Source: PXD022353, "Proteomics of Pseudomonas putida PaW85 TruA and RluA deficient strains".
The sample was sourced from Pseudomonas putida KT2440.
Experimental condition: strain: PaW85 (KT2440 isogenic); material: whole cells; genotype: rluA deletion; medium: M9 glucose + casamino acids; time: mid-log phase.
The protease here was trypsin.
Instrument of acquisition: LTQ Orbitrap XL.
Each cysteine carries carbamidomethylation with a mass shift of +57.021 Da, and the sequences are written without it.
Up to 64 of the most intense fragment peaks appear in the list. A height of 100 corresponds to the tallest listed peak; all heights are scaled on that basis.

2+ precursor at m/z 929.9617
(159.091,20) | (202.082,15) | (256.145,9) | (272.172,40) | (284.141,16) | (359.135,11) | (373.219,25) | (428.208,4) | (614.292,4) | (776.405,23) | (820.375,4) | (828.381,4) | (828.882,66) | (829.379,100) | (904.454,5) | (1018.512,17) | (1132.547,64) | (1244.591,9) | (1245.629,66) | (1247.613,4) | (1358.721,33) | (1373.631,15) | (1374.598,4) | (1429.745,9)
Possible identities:
* WGDAALLNNQGQAFTPR: almost certain
Modified residues: none
Precursor mass error: -1.8 ppm
Cleavages seen: 10 of 16
Protein match: Cell division protein FtsQ (ftsQ, Q88N73)
Position in protein: 148-164
Residues whose order the peaks leave open: W1-D3, G11-F14, P16-R17
Fragment annotation:
(159.091,20) (imm W) | (202.082,15) (?) | (256.145,9) (?) | (272.172,40) (y2) | (284.141,16) (?) | (359.135,11) (b3) | (373.219,25) (y3) | (428.208,4) (?) | (614.292,4) (b6) | (776.405,23) (y7) | (820.375,4) (?) | (828.381,4) (?) | (828.882,66) (?) | (829.379,100) (?) | (904.454,5) (y8) | (1018.512,17) (y9) | (1132.547,64) (y10) | (1244.591,9) (?) | (1245.629,66) (y11) | (1247.613,4) (?) | (1358.721,33) (y12) | (1373.631,15) (?) | (1374.598,4) (?) | (1429.745,9) (y13)